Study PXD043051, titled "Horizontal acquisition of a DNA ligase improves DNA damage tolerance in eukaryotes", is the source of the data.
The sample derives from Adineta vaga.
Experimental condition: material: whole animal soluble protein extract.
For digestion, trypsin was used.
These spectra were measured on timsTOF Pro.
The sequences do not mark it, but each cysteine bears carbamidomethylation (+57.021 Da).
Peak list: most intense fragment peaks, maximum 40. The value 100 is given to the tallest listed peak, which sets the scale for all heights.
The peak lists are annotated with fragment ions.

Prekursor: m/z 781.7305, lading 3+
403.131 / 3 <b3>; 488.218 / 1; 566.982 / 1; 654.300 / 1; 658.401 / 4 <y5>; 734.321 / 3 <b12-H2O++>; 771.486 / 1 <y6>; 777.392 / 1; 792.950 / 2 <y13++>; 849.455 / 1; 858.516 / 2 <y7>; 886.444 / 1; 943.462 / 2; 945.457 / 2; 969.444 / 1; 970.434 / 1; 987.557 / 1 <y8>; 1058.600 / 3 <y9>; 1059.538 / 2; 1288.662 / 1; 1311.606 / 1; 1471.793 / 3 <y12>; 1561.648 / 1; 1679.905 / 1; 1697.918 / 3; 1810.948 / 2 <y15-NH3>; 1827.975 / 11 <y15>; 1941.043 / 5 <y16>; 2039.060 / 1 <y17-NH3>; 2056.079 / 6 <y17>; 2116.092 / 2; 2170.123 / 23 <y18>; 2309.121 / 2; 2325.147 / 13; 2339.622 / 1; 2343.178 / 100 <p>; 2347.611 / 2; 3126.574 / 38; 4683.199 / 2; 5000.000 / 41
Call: (ac)-MNDIENLRQEAESLKNQIR [99%]
PTMs: acetylation on the N-terminus | Formula: C96H163N31O35S | Precursor error: +2.1 ppm | Matched intensity: 58% | Cleavages seen: 11 of 18